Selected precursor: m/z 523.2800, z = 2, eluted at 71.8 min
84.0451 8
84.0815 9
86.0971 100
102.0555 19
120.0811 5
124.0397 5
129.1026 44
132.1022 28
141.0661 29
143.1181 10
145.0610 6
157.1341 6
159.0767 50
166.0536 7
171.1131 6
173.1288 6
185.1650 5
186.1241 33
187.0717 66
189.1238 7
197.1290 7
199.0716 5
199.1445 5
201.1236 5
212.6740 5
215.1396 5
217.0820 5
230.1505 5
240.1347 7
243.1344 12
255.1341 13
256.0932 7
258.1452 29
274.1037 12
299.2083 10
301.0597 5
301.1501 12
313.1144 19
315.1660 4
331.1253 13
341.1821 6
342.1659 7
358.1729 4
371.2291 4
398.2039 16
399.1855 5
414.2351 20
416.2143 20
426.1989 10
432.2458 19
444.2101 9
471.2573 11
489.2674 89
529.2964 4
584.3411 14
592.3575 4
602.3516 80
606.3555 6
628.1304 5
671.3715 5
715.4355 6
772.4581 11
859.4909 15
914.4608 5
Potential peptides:
* GESGILGKDGL, almost certain, 99%
Modifications: none
Chemical formula: C44H76N12O17
Calculated monoisotopic mass: 1044.5451 Da
Mass error: +0.3 ppm
Explained intensity: 76%
Backbone bonds with an ion: 8 of 10
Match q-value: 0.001
From protein: U4/U6 small nuclear ribonucleoprotein Prp4 (PRPF4, O43172)
Residues: 46-56
Protein's organism: Homo sapiens
Residues the ladder does not order: G1-E2, K8-D9
Peaks accounted for:
84.0451 8 imm(E-H2O)
84.0815 9 imm(K-NH3)
86.0971 100 imm(L/I)
102.0555 19 imm(E)
120.0811 5 ?
124.0397 5 ?
129.1026 44 ?
132.1022 28 y(1)
141.0661 29 ?
143.1181 10 ?
145.0610 6 internal SG
157.1341 6 ?
159.0767 50 a(2)
166.0536 7 ?
171.1131 6 y(2)-H2O
173.1288 6 ?
185.1650 5 ?
186.1241 33 internal GK
187.0717 66 b(2)
189.1238 7 y(2)
197.1290 7 ?
199.0716 5 internal ES-H2O
199.1445 5 ?
201.1236 5 ?
212.6740 5 ?
215.1396 5 ?
217.0820 5 internal ES
230.1505 5 ?
240.1347 7 internal SGI-H2O
243.1344 12 ?
255.1341 13 ?
256.0932 7 b(3)-H2O
258.1452 29 internal SGI
274.1037 12 b(3)
299.2083 10 internal LGK
301.0597 5 ?
301.1501 12 internal GKD
313.1144 19 b(4)-H2O
315.1660 4 ?
331.1253 13 b(4)
341.1821 6 ?
342.1659 7 ?
358.1729 4 internal GKDG
371.2291 4 internal SGIL
398.2039 16 ?
399.1855 5 ?
414.2351 20 y(4)-H2O
416.2143 20 a(5)
426.1989 10 b(5)-H2O
432.2458 19 y(4)
444.2101 9 b(5)
471.2573 11 y(5)-H2O
489.2674 89 y(5)
529.2964 4 ?
584.3411 14 y(6)-H2O
592.3575 4 ?
602.3516 80 y(6)
606.3555 6 ?
628.1304 5 ?
671.3715 5 ?
715.4355 6 y(7)
772.4581 11 y(8)
859.4909 15 y(9)
914.4608 5 b(10)

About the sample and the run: Sample species: Homo sapiens. Protease digestion: not performed. Spectra from Q Exactive HF, fragmentation method HCD.